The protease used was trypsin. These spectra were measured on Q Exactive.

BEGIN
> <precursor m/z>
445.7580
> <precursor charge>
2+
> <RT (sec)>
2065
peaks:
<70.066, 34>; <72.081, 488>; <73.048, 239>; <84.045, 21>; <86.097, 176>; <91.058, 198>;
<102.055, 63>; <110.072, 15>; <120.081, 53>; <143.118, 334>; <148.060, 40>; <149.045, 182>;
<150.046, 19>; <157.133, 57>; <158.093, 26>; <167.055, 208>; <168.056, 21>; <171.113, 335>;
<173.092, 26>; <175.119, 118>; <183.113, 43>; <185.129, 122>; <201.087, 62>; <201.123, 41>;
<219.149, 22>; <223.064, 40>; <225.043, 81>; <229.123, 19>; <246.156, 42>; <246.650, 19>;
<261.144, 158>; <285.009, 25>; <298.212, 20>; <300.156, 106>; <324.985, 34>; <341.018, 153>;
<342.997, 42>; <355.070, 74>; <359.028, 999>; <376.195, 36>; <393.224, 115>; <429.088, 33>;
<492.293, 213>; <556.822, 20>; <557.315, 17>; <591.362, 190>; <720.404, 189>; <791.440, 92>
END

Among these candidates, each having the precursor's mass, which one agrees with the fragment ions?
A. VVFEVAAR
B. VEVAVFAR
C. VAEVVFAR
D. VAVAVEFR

Final answer: C, VAEVVFAR. b and y ions matched to peaks: 3 for A, 7 for B, 10 for C and 4 for D.

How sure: 0.99
Ions assigned:
y1: 175.119
y2: 246.156
y3: 393.224
y4: 492.293
y4++: 246.650
y5: 591.362
y6: 720.404
y7: 791.440
b2: 171.113
b3: 300.156
y1-NH3: 158.093
y3-NH3: 376.195
a2: 143.118
int AE-CO: 173.092
int AE: 201.087
V immonium: 72.081
E-H2O immonium: 84.045
E immonium: 102.055
F immonium: 120.081